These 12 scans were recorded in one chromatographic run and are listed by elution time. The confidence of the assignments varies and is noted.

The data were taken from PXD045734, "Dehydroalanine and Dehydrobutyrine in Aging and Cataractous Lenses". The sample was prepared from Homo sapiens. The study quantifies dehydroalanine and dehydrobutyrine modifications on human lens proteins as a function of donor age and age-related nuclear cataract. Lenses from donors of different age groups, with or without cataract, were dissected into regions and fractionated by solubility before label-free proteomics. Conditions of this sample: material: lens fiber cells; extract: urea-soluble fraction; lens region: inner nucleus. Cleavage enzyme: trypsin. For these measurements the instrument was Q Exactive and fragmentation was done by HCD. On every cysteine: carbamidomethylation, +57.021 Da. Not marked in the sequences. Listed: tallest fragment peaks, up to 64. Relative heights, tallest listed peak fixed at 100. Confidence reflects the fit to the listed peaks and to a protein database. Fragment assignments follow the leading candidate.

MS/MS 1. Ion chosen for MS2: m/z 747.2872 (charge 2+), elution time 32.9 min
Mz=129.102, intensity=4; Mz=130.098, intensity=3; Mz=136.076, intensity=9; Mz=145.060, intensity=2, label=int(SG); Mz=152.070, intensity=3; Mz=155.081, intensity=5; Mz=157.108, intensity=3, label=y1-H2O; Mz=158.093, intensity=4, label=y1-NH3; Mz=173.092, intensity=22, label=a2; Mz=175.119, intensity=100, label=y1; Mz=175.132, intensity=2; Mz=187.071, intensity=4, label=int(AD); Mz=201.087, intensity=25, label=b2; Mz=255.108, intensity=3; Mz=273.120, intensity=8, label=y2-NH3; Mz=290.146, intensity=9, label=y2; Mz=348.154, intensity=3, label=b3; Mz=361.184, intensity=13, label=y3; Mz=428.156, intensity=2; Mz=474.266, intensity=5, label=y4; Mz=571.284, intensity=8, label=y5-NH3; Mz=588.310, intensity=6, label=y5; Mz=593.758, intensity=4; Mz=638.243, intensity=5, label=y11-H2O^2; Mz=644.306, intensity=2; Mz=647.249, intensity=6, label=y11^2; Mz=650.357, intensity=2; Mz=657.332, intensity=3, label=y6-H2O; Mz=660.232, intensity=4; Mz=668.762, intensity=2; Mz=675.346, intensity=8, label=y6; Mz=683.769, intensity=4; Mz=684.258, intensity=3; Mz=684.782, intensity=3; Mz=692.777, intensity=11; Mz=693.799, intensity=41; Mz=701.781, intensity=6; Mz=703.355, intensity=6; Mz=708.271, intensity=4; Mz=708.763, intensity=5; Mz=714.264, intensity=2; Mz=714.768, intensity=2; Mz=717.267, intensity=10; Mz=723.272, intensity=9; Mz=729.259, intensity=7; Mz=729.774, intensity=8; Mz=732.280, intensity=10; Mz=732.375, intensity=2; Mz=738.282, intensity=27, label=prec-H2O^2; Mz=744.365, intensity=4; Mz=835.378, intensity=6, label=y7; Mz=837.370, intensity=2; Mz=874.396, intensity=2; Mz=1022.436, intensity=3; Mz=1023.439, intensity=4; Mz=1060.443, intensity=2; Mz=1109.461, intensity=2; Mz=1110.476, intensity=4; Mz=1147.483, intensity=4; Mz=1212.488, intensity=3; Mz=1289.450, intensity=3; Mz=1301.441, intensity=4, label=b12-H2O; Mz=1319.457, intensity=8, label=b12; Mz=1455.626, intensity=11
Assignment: AEFSGECSNLADR, carrying a calcium ion in place of two protons (+37.947 Da) at an undetermined site
P(correct): 0.90
Also possible: none

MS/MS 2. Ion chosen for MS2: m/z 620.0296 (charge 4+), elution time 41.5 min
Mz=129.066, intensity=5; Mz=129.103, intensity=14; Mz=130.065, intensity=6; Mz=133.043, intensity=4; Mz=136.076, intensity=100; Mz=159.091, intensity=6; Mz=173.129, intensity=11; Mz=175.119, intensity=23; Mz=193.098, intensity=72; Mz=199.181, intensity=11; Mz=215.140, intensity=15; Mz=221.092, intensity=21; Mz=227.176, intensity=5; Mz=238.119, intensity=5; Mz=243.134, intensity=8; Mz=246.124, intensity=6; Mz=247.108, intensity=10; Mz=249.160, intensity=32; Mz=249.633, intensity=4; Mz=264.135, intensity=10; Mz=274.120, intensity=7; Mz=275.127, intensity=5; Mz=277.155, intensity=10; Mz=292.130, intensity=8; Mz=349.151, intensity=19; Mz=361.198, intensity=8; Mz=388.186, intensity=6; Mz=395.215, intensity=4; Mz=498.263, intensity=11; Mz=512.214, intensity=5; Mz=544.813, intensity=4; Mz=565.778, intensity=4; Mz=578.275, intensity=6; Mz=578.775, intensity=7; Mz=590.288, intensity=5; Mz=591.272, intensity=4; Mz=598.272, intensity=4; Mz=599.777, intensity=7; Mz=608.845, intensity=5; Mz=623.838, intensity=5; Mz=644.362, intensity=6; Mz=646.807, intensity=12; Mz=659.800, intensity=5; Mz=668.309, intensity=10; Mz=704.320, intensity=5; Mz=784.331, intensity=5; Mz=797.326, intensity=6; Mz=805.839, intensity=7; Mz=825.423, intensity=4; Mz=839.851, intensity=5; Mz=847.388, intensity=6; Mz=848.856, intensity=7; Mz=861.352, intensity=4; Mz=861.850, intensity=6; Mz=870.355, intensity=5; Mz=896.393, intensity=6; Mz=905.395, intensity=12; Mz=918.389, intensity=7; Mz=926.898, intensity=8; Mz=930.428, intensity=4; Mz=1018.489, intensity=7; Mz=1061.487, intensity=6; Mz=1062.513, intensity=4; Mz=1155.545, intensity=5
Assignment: no reliable match

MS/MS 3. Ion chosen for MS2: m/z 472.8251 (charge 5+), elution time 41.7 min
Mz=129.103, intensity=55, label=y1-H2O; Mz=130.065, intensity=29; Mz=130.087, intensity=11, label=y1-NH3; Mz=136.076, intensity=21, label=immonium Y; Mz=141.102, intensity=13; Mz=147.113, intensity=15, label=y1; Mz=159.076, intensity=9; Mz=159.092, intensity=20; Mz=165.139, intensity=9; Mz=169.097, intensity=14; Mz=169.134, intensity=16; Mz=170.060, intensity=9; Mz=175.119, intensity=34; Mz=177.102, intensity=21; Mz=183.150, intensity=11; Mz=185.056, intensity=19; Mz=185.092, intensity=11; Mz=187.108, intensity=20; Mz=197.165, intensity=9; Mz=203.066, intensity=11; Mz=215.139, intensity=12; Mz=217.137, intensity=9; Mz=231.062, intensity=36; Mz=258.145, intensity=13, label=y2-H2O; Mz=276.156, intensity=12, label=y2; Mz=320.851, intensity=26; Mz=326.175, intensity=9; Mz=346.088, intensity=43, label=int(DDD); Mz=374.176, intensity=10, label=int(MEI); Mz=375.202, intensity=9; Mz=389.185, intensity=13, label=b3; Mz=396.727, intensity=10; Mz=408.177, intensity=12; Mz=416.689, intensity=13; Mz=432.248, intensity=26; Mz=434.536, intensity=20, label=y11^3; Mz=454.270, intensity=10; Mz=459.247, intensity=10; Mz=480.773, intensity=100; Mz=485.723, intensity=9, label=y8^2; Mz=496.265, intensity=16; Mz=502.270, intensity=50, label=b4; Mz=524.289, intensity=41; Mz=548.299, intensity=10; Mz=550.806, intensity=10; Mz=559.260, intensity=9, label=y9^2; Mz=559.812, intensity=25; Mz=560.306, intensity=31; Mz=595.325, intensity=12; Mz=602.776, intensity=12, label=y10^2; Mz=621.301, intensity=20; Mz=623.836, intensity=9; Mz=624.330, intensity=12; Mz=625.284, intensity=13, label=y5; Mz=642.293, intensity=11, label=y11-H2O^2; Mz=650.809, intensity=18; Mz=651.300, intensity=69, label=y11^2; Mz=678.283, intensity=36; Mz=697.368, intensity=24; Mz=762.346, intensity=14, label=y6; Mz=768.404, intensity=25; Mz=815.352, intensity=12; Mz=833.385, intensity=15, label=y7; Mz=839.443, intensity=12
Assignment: KMEIIDDDVPSFHAHGYQ(deam)EK
P(correct): 0.95
Also possible: none
Mods: deamidation on Q18 | Intensity explained: 33% | Order taken from the database: K1-E3, I5-V9, G16-Q18

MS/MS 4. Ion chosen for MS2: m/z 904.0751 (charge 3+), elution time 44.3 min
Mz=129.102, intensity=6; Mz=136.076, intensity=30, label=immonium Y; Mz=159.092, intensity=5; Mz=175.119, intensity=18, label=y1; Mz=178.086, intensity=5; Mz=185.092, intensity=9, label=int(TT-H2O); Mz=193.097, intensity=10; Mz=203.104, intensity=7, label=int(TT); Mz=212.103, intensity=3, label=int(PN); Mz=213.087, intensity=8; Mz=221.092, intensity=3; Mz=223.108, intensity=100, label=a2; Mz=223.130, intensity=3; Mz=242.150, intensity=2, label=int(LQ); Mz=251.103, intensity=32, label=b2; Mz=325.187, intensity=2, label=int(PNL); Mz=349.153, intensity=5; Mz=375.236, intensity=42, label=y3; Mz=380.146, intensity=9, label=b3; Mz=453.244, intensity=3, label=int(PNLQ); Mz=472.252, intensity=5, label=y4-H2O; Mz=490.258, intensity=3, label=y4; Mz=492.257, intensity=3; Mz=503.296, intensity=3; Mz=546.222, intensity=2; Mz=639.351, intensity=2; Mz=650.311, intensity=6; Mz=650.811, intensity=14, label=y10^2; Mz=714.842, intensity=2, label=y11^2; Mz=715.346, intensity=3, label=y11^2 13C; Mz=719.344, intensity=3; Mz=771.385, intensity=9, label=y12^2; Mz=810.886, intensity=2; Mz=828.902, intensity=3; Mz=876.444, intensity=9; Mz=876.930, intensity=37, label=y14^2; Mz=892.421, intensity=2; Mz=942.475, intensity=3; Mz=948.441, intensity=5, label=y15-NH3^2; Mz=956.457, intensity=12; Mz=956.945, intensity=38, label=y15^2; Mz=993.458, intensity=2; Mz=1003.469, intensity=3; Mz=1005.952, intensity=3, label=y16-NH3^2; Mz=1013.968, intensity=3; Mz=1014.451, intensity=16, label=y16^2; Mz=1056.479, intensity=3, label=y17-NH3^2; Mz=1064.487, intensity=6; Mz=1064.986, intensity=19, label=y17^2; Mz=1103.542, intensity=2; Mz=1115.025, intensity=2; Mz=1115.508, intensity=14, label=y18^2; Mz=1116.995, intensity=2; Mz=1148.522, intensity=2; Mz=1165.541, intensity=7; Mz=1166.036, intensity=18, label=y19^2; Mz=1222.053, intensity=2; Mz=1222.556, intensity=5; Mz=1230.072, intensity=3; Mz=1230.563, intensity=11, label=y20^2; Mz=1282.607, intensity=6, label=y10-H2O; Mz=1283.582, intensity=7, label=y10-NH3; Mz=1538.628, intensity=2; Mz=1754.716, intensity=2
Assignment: SYETTTDCPNLQPYFSRCN(deam)SIR
P(correct): 0.98
Also possible: none
Mods: deamidation on N19 | Intensity explained: 77% | Order taken from the database: S1-Y2, P9-N10, P13-C18, S20-I21

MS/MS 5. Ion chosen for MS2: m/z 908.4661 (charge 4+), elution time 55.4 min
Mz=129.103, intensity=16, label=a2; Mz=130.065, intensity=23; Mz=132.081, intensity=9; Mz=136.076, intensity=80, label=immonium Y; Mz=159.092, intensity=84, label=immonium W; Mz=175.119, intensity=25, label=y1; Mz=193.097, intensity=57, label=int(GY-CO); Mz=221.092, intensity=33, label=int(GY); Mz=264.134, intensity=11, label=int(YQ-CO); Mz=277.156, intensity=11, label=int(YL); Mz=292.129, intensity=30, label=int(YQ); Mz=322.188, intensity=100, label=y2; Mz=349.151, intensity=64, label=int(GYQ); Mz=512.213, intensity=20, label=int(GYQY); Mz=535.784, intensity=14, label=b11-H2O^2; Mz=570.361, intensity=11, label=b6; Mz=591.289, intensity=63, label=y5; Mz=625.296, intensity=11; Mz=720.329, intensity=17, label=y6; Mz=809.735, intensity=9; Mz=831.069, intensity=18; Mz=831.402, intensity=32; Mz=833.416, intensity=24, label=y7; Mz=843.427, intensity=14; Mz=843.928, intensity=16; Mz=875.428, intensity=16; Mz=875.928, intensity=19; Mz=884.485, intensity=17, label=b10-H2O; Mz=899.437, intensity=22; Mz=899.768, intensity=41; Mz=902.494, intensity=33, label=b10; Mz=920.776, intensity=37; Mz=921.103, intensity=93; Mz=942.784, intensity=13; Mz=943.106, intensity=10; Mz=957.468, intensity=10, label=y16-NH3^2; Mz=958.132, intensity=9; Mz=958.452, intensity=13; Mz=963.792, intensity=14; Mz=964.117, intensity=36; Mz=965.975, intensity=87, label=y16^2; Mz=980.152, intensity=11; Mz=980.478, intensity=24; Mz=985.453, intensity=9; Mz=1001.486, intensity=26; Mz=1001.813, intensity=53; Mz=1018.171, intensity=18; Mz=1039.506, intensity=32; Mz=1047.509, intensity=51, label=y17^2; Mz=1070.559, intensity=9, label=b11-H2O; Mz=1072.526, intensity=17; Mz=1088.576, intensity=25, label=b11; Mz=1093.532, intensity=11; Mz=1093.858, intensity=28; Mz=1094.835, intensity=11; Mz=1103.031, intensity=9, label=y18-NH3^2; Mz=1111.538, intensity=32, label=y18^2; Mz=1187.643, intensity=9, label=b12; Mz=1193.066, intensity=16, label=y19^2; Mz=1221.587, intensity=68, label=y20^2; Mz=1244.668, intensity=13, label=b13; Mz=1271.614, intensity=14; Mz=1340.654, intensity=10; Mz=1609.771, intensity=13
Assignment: VGSVKVSSGTWVGYQYPGYRGYQYLLEPGDFR selected as M+2
P(correct): 0.90
Also possible: none
Mods: none | Intensity explained: 59% | Order taken from the database: V1-V6, S7-T10, P17-L25, P28-D30

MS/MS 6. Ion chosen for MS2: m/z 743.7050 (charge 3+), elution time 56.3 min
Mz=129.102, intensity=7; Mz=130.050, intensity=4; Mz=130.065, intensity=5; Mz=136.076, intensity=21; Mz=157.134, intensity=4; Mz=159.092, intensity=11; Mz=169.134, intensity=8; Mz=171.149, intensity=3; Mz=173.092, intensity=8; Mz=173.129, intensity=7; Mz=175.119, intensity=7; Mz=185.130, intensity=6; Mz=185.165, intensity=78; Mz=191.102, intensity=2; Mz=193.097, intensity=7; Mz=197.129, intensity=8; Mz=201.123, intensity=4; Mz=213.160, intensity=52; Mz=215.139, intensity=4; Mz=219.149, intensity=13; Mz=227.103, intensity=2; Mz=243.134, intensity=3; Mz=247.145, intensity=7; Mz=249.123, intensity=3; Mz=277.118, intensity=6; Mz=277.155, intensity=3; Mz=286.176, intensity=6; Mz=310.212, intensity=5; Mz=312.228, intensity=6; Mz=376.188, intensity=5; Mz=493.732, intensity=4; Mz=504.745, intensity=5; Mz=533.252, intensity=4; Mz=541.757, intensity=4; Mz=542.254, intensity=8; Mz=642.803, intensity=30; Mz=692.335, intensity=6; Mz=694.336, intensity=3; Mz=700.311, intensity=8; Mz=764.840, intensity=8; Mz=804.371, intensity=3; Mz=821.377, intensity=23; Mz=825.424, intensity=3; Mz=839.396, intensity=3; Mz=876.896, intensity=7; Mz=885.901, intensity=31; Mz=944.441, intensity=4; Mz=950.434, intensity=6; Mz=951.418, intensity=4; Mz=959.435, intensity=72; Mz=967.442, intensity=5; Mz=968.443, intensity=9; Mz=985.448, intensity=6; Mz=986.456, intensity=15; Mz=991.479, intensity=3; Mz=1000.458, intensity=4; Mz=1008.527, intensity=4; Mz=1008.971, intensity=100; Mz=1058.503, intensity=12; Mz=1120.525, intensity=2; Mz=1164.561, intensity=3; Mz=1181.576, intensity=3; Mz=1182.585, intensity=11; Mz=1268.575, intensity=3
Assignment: no reliable match

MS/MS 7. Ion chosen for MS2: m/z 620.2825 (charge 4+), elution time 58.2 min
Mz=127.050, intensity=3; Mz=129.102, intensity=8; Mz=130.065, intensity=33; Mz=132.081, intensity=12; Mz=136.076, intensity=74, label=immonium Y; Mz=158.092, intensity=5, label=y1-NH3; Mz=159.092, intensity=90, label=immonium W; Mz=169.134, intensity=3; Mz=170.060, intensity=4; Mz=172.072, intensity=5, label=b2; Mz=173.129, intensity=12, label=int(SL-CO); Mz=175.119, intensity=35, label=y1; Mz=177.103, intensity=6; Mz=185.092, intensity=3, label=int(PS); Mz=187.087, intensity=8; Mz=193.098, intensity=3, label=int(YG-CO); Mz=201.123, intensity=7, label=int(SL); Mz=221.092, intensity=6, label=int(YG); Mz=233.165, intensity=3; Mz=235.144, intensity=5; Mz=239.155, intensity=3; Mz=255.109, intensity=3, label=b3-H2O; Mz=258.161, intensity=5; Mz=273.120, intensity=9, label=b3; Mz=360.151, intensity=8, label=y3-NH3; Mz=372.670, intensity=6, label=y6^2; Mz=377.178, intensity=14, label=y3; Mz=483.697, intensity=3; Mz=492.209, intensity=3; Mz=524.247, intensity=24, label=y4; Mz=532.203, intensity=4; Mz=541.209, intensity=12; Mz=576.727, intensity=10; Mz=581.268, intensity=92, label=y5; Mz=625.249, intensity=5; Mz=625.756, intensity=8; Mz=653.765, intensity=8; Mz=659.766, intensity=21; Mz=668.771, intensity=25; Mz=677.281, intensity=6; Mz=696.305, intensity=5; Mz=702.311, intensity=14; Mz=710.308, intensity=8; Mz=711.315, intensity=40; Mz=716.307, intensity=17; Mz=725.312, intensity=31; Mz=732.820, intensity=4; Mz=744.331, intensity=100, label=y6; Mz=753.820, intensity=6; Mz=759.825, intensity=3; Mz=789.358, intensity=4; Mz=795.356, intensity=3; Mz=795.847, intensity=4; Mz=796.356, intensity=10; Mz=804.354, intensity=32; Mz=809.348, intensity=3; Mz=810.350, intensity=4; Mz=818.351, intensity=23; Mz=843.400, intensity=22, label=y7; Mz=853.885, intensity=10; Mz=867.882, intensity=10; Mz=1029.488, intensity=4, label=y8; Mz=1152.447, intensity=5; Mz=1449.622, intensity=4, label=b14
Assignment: GNTIEIQGDDAPSLWVYGFSDR with a potassium ion in place of a proton (+37.956 Da); the site is not settled
P(correct): 0.40
Also possible: anything else (0.60)

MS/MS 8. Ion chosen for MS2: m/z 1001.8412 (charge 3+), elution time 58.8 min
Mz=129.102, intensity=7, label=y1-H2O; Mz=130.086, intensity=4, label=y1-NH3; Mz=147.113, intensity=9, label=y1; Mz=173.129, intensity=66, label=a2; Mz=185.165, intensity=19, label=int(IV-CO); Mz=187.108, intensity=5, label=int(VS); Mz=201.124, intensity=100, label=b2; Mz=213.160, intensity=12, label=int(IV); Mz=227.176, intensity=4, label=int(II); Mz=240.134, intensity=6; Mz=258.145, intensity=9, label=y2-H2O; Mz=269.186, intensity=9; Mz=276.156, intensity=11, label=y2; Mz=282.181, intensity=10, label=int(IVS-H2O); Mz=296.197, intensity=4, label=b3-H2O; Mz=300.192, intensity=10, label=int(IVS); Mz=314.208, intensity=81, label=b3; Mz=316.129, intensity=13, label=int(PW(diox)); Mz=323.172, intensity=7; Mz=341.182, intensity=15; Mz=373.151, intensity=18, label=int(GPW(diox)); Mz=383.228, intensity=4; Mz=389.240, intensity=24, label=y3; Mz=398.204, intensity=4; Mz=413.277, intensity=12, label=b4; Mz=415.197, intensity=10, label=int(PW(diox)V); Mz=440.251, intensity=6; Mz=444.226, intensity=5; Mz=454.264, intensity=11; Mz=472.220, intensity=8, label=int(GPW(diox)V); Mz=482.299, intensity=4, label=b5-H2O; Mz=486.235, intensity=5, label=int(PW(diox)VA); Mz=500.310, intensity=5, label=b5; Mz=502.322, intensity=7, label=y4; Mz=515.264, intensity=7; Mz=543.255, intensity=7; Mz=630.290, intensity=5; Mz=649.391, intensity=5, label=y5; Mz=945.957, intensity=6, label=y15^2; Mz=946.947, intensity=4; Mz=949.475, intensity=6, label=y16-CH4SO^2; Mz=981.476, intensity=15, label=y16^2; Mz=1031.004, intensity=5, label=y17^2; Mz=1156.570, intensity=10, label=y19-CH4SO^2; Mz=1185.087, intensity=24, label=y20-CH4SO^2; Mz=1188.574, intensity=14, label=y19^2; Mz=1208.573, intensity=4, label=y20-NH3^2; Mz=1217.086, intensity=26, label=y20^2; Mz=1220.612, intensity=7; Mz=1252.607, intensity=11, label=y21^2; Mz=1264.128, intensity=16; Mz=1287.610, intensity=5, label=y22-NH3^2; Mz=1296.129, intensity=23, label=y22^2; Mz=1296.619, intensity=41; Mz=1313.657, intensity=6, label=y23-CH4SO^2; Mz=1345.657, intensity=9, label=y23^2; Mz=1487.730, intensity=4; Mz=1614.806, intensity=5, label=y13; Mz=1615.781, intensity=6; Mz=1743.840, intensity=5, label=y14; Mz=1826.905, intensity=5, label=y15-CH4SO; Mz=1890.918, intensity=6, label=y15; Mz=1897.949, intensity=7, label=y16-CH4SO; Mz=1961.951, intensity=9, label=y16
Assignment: SIIVSAGPW(diox)VAFEQSNFRGEM(ox)FILEK
P(correct): 0.85
Also possible: anything else (0.15)
Mods: dioxidation on W9 and oxidation on M21 | Intensity explained: 80% | Order taken from the database: S1-I2, P8-W9, Q14-M21

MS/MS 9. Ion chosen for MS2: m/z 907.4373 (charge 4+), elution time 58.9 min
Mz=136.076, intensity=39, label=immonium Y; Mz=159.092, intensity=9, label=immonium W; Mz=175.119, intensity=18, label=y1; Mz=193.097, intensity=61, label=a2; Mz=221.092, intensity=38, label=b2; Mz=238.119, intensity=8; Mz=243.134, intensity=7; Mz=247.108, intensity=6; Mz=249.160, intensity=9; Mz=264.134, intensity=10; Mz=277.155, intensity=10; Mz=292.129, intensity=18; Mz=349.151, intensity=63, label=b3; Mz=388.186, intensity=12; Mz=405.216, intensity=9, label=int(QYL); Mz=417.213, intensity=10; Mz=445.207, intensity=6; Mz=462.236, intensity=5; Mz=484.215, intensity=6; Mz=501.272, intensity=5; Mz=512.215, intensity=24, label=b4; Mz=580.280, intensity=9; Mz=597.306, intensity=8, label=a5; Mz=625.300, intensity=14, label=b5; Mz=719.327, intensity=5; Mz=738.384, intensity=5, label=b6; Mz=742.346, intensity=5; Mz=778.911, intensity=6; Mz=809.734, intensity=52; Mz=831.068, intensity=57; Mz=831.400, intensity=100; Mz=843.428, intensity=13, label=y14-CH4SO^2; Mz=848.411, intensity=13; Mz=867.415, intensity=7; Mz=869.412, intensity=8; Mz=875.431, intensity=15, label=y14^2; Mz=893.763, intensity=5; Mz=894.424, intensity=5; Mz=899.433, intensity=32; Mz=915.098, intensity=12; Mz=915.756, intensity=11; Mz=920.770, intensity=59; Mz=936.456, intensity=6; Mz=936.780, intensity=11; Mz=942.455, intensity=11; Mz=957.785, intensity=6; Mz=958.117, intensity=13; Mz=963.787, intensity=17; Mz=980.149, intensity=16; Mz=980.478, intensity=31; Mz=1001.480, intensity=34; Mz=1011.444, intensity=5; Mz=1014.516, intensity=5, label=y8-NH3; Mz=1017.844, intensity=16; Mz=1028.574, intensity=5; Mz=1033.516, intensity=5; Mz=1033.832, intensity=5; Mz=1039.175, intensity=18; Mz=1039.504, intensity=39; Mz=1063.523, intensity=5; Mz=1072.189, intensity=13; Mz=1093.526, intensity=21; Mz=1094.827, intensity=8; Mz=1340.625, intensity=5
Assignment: GYQYLLEPGDFRHWNEWGAFQPQM(ox)QSLRR selected as M+1
P(correct): 0.70
Also possible: GYQYLLEPGDFRHWN(deam)EWGAFQPQM(ox)QSLRR (0.20)

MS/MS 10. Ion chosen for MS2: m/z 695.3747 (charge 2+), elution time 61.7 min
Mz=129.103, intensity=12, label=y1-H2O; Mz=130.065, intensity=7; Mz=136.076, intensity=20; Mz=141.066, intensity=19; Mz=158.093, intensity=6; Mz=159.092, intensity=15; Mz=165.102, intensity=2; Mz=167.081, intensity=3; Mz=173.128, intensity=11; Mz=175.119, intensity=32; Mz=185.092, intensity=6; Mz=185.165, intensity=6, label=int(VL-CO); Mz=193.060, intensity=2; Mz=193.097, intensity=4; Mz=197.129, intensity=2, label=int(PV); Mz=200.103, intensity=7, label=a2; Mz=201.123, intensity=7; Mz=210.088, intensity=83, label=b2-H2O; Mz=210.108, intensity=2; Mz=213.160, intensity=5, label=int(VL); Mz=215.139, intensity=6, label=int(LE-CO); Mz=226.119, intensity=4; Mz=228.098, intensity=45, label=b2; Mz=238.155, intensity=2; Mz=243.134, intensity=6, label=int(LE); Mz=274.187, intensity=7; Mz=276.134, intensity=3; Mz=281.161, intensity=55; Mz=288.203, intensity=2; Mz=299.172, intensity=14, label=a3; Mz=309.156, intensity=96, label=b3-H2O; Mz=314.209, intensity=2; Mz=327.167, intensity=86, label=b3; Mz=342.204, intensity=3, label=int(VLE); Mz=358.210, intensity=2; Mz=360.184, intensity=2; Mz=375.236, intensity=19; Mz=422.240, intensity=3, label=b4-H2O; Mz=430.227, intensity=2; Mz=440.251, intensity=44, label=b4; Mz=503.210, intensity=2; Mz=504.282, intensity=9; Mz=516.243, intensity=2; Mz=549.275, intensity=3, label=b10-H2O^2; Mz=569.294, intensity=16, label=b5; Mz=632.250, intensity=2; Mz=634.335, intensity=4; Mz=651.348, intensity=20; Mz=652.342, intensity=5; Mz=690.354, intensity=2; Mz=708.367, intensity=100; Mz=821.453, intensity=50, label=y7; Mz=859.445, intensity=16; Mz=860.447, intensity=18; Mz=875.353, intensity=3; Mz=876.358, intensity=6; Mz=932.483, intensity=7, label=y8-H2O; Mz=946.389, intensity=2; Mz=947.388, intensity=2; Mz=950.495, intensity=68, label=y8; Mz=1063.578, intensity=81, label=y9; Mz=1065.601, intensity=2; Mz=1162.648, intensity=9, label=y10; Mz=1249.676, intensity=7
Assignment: (carb)-SPVLEKSSM(ox)PKK
P(correct): 0.40
Also possible: anything else (0.60)

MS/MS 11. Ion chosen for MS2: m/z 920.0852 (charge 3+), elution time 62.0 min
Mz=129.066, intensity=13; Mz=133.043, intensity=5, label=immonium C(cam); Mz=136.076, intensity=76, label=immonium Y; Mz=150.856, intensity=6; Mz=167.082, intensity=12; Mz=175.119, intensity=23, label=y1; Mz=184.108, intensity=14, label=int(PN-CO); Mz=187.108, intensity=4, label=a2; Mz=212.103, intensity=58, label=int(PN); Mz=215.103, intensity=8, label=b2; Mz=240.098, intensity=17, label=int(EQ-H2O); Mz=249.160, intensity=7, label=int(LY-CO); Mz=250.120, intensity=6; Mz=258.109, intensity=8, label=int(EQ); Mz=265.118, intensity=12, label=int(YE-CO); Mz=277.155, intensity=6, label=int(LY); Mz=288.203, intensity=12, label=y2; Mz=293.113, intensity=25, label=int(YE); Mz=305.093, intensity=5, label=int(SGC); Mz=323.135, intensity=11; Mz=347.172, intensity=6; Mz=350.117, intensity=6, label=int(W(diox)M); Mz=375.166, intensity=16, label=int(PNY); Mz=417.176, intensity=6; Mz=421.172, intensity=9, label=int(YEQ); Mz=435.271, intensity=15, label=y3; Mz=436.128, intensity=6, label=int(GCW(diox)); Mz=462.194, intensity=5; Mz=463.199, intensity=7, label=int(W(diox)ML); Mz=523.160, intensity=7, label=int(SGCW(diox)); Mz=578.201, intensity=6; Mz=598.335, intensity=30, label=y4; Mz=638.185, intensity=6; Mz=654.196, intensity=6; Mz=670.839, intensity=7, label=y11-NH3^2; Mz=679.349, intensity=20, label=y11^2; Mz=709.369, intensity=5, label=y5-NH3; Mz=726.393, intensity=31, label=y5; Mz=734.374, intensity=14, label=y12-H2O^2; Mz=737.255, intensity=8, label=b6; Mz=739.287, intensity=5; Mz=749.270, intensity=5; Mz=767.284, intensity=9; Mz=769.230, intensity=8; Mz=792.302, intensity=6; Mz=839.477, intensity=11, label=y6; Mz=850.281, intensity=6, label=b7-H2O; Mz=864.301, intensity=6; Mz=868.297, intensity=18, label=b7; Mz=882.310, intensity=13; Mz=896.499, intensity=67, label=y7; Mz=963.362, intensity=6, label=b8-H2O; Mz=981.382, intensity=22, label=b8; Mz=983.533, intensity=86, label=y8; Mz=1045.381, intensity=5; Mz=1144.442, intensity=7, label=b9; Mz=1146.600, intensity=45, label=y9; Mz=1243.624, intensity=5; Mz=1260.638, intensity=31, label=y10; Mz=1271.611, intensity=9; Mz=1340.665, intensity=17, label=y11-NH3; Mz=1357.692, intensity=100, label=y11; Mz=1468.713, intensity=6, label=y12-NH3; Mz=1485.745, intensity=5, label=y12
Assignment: VDSGCW(diox)MLYEQPNYSGLQYFLR
P(correct): 0.85
Also possible: anything else (0.15)
Mods: dioxidation on W6 | Intensity explained: 85% | Order taken from the database: V1-D2, S3-W6

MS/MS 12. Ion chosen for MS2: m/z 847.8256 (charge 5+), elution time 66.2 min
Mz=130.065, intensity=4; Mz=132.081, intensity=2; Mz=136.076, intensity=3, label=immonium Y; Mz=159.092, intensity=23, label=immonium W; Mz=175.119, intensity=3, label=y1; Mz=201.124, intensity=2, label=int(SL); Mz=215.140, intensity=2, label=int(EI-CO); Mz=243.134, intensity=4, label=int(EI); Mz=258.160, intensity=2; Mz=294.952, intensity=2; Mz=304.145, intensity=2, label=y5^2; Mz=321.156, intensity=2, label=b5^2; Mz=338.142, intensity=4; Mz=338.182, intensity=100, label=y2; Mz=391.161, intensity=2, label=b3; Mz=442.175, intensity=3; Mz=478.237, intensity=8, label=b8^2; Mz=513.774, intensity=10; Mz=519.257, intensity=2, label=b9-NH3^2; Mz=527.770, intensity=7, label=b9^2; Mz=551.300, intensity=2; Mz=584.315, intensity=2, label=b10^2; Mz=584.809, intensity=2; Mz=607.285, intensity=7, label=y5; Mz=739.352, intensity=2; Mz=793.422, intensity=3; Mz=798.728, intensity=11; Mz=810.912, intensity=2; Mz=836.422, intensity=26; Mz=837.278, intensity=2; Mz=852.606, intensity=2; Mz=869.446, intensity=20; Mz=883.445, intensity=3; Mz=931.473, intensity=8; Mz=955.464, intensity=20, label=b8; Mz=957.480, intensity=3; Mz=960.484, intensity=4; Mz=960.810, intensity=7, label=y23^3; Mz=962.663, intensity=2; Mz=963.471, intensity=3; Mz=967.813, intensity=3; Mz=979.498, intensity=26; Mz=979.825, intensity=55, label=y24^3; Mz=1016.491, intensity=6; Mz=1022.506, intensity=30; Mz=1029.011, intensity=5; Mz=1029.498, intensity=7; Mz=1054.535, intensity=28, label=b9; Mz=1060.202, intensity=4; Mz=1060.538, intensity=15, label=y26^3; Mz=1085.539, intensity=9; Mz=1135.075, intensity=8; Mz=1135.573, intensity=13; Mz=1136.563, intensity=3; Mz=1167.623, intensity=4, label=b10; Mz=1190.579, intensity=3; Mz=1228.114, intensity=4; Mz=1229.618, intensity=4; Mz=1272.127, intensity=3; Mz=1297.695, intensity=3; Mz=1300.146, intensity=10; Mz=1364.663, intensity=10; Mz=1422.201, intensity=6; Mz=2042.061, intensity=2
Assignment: FNEIHSLNVLEGSWVLYELSN(deam)YRGRQYLLMPGDYR selected as M+2
P(correct): 0.45
Also possible: FNEIHSLNVLEGSWVLYELSNYRGRQYLLMPGDYR selected as M+3 (0.25); FNEIHSLNVLEGSWVLYELSNYRGRQ(deam)YLLMPGDYR selected as M+2 (0.15)